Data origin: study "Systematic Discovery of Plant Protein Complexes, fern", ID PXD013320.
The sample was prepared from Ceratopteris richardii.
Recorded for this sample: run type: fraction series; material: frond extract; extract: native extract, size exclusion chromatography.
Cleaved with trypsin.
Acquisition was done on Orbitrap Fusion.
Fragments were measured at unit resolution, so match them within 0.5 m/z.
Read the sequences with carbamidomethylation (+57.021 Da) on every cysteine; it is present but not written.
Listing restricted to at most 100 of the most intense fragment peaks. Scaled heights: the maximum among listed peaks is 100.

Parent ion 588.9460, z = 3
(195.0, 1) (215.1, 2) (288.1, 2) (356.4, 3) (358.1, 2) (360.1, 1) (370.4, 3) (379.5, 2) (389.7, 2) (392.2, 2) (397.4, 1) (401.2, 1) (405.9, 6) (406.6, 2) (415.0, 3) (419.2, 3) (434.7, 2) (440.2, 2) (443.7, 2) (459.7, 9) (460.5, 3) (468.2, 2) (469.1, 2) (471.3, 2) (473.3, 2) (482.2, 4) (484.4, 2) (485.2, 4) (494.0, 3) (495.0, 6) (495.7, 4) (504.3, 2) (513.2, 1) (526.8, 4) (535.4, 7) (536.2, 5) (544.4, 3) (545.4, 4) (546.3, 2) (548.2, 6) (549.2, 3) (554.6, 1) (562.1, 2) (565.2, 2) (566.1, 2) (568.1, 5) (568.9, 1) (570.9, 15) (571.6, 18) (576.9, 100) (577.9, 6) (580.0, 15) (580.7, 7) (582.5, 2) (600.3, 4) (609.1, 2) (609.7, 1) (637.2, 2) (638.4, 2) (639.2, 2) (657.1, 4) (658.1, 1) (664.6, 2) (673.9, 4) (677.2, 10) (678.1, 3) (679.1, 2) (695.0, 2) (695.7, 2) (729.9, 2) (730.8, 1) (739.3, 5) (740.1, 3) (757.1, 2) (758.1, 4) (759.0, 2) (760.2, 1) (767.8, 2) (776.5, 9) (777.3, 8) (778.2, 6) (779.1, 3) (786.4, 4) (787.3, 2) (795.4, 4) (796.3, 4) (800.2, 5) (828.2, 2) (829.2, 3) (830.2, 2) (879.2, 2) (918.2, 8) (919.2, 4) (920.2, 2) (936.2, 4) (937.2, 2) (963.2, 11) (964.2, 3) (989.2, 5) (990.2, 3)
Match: GHYLN(deam)ATAGTTEEMLR
Assignment confidence: 0.95
Calculated monoisotopic mass: 1763.8148 Da | Mass error: +0.7 ppm | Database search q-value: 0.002
Assigned peaks:
ion	m/z
y5	677.2
y8-H2O^2+	459.7
y8-H2O	918.2
y4	548.2
b5-H2O	568.1
b7	758.1
y8	936.2
y8-H2O isotope	919.2
b6	657.1
y5 isotope	678.1
b8	829.2
y4 isotope	549.2
y3	419.2
y7	879.2
y2	288.1
y8 isotope	937.2
b7 isotope	759.0
b8 isotope	830.2
b5-H2O isotope	568.9
b6 isotope	658.1